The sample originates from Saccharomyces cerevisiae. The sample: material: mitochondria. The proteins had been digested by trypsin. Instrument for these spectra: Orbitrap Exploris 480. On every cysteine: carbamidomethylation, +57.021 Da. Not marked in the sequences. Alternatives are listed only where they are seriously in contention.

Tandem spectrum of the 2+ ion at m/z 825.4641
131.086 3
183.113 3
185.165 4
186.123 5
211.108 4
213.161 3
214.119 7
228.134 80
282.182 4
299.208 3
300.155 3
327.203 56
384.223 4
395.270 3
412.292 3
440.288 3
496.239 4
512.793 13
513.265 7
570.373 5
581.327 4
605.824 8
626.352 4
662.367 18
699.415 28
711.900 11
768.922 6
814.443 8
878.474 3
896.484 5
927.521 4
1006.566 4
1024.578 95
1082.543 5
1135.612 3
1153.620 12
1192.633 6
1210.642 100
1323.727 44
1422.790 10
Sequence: INVIGEPIDERGPIK
ID confidence: firm, 99%
Molecular formula: C73H124N20O23
Calculated mass: 1648.9148 Da
Error: -0.7 ppm
Explained intensity: 93%
Bond coverage: 10 of 14
Organism: Saccharomyces cerevisiae
Residues the ladder does not order: R11-K15
Annotation: 570.373 y5 | 699.415 y6 +E | 814.443 y7 +D | 927.521 y8 +I | 1024.578 y9 +P | 512.793 y9^2 | 1153.620 y10 +E | 1210.642 y11 +G | 605.824 y11^2 | 1323.727 y12 +I | 662.367 y12^2 | 1422.790 y13 +V | 711.900 y13^2 | 768.922 y14^2 +N | 228.134 b2 +IN | 327.203 b3 +V | 440.288 b4 +I | 626.352 b6 +GE | 1006.566 y9-H2O | 1135.612 y10-H2O | 1192.633 y11-H2O | 211.108 b2-NH3 | 299.208 a3 | 412.292 a4 | 185.165 internal VI-CO | 186.123 internal NV-CO | 213.161 internal VI | 214.119 internal NV | 300.155 internal IGE | 384.223 internal NVIG